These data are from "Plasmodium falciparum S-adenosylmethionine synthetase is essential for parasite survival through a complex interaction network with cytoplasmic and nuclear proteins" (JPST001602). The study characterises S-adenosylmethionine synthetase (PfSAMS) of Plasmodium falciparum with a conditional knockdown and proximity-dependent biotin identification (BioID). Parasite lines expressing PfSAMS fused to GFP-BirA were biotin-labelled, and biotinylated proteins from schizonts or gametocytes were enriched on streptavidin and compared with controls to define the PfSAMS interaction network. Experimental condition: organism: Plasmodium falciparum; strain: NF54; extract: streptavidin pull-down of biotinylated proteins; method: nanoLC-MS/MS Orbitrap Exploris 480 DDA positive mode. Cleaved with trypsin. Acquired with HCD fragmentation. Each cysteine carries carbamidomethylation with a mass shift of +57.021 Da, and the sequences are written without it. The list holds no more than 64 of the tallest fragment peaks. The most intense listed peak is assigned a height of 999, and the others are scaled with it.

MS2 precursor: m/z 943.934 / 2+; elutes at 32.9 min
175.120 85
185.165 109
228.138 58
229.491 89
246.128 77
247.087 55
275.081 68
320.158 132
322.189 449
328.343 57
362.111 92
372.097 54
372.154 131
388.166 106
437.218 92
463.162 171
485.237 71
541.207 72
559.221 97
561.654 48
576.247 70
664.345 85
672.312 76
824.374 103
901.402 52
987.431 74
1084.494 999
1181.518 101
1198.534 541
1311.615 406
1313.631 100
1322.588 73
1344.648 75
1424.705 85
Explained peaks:
175.120  y1
322.189  y2
437.218  y3
664.345  y5
824.374  y6
987.431  y7
1084.494  y8
1198.534  y9
1311.615  y10
1424.705  y11
463.162  b4
576.247  b5
1181.518  y9-17
559.221  b5-17
228.138  LN internal
247.087  NC-28 internal
275.081  NC internal
388.166  NCI internal
Likeliest peptide: TSNCILNPYCNIDFR
Conf.: almost certain
Formula: C80H123N23O26S2; Monoisotopic mass: 1885.8451 Da; Explained intensity: 74%; Backbone bonds with an ion: 10 of 14; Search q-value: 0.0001; Residues the ladder does not order: T1-C4, N11-I12